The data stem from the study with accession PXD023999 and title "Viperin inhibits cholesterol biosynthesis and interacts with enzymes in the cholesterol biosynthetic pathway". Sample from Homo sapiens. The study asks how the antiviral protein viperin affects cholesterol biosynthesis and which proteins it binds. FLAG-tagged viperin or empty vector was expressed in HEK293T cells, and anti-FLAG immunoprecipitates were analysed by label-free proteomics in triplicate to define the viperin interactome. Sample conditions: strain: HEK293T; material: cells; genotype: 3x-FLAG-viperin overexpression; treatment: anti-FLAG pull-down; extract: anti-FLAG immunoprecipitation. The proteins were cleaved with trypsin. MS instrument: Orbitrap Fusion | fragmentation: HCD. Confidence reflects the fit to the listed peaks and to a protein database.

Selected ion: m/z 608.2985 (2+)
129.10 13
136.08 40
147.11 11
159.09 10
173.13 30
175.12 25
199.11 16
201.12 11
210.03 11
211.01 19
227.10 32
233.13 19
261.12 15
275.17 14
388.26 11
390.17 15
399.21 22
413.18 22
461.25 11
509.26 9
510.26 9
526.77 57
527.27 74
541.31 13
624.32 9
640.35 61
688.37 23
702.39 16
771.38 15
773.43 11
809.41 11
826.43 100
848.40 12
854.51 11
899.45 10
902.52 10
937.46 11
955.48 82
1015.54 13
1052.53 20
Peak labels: 175.12 y1 +R | 399.21 y3 +SH | 527.27 y4 +Q | 640.35 y5 +L | 826.43 y6 +W | 955.48 y7 +E | 1052.53 y8 +P | 526.77 y8^2 | 261.12 b2 +YP | 390.17 b3 +E | 509.26 y4-H2O | 809.41 y6-NH3 | 233.13 a2 | 199.11 internal-PE-CO | 227.10 internal-PE | 413.18 internal-PEW | 136.08 imm(Y) | 159.09 imm(W)
Proposed peptide: YPEWLQSHR, probability 99%
PTMs: none
Formula: C56H78N16O15
Calculated mass: 1214.5833 Da
Mass error: -0.7 ppm
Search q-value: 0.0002
Protein match: Peroxisomal biogenesis factor 19 (PEX19, P40855)